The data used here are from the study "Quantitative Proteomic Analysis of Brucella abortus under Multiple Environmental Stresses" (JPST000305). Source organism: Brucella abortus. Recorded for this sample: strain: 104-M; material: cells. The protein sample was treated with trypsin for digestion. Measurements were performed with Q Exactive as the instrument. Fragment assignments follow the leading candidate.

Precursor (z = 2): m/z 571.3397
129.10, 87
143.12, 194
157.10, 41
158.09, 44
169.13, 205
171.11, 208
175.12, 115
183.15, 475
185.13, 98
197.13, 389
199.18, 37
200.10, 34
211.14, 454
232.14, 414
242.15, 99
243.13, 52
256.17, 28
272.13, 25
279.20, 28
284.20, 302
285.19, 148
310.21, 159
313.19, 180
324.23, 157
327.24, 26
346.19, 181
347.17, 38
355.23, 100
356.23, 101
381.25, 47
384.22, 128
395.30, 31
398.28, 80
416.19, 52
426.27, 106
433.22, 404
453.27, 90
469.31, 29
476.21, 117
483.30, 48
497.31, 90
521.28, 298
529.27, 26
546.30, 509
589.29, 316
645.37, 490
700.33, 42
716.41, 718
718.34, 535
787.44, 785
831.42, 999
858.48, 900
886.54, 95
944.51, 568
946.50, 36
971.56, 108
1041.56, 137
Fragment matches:
y1: 175.12
y3: 346.19
y4: 433.22
y5: 546.30
y6: 645.37
y7: 716.41
y8: 787.44
y9: 858.48
y10: 971.56
b2: 171.11
b3: 284.20
b4: 355.23
b5: 426.27
b6: 497.31
y1-NH3: 158.09
y2-NH3: 272.13
y4-NH3: 416.19
y5-NH3: 529.27
a2: 143.12
a4: 327.24
a5: 398.28
a6: 469.31
internal IA: 185.13
internal AAV: 242.15
internal IAA: 256.17
internal AAAV: 313.19
Match: GLIAAAVLSGNR (secure, 99%)
Precursor mass error: +2.9 ppm
Intensity explained: 48%
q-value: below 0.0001
Source protein: Aconitate hydratase (acnA, Q57FS8)
Species: Brucella abortus
Precursor neutral mass: 1140.665 Da
Order not shown by the fragments: G1-L2, G10-N11
Probable co-eluting peptide: VPLLELEDGR [z=2] - b2 197.13, y2 232.14, b3 310.21, y3 347.17, y4 476.21, y5 589.29, y6 718.34, y8 944.51, y9 1041.56